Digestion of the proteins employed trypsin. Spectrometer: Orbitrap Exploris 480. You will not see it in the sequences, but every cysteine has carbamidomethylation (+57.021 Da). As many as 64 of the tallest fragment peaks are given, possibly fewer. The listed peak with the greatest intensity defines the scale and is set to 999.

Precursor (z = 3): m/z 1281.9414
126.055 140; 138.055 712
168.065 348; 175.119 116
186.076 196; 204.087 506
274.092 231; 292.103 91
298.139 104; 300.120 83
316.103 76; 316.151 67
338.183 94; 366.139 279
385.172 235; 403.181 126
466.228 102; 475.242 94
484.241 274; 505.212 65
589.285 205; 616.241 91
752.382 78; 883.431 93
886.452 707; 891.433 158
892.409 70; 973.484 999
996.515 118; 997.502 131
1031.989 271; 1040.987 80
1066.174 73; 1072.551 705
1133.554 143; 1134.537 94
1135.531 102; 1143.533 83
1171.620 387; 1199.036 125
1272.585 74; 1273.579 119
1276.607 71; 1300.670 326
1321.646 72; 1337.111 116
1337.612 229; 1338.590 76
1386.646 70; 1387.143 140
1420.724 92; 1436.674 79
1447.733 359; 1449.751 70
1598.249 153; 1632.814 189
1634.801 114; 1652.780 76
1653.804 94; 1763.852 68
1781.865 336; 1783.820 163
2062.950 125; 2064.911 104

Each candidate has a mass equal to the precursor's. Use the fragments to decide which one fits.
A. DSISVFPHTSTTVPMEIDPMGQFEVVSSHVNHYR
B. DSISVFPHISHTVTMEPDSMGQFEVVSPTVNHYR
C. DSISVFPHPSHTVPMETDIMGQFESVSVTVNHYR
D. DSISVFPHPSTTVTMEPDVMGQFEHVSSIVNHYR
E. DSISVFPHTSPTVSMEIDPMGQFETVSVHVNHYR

B
b and y ion matches: 9 for A, 28 for B, 9 for C, 8 for D and 9 for E.

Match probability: 99%
Identified fragments: y1 at 175.119, y2 at 338.183, y3 at 475.242, y4 at 589.285, y7 at 886.452, y8 at 973.484, y9 at 1072.551, y10 at 1171.620, y11 at 1300.670, y12 at 1447.733, y14 at 1632.814, y15 at 1763.852, y18 at 2062.950, y18^2+ at 1031.989, y28^2+ at 1598.249, b3 at 316.151, b4 at 403.181, b8 at 883.431, b9 at 996.515, b12 at 1321.646, b13 at 1420.724, b16 at 1781.865, b16^2+ at 891.433, b19^2+ at 1040.987, b22^2+ at 1199.036, b23^2+ at 1272.585, b24^2+ at 1337.111, b25^2+ at 1386.646, b3-H2O at 298.139, b4-H2O at 385.172, b5-H2O at 484.241, b14-H2O^2+ at 752.382, b15-H2O at 1634.801, PDS internal at 300.120, PDSMGQ internal at 616.241, b24^2+ isotope at 1337.612, b25^2+ isotope at 1387.143